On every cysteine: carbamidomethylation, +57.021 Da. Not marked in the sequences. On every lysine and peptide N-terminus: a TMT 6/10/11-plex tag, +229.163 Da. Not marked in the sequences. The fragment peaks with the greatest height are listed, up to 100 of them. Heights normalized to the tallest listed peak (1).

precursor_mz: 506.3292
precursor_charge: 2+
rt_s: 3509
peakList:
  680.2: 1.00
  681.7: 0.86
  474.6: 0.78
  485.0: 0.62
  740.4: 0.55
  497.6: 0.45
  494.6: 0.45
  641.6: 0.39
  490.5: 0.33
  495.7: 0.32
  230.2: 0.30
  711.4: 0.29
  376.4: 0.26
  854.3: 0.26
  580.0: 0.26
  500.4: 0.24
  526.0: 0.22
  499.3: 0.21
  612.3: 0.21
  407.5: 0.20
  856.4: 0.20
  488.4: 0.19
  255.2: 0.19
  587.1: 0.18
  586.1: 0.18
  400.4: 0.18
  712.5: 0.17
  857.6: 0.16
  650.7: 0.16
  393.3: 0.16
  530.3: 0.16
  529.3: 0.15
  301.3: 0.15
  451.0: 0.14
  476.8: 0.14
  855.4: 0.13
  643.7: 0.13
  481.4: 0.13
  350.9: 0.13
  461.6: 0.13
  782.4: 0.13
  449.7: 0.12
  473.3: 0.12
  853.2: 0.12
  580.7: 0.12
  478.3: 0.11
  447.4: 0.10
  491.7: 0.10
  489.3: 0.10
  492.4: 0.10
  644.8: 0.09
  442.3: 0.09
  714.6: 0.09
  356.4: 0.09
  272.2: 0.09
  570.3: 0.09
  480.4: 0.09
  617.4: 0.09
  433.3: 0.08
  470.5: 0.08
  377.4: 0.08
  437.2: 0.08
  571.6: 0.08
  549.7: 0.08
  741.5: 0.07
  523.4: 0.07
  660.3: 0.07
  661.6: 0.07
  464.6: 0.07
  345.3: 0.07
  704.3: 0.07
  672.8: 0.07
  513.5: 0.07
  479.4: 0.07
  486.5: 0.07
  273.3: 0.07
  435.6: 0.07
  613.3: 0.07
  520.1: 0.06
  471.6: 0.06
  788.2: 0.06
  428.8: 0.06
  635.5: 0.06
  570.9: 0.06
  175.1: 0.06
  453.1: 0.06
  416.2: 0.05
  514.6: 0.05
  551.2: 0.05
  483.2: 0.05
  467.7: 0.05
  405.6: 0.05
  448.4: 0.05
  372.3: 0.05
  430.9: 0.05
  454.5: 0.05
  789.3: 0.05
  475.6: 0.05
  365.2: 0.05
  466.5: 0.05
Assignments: 175.1 y1; 272.2 y2; 442.3 y4; 499.3 y5; 612.3 y6; 711.4 y7; 400.4 b2; 570.3 b4; 740.4 b6; 372.3 a2; 497.6 prec-H2O²⁺; 712.5 y7 M+1; 741.5 b6 M+1
Peptide: AVLGAVPR
ID confidence: almost certain
Error: -0.1 ppm | Bond coverage: 6 of 7 | Protein match: Alpha-N-acetylglucosaminidase (NAGLU, P54802) | Protein positions: 368-375 | Measured neutral mass: 1010.644 Da

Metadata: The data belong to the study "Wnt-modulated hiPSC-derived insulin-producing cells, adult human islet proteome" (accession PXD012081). Source organism: Homo sapiens. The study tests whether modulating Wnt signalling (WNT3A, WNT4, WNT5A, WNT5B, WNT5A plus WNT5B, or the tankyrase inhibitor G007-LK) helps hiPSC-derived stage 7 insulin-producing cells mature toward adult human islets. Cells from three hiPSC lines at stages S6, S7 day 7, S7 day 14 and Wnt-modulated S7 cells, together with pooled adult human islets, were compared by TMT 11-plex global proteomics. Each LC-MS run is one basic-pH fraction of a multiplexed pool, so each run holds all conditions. The sample: run type: fraction series; material: hiPSC-derived pancreatic endocrine cells and adult pancreatic islets (mixed in TMT pool); extract: basic pH reversed-phase peptide fraction. For digestion, trypsin was used. Spectra were acquired by CID fragmentation; the instrument was Orbitrap Fusion. Fragment masses are of low resolution, good to about 0.5 m/z.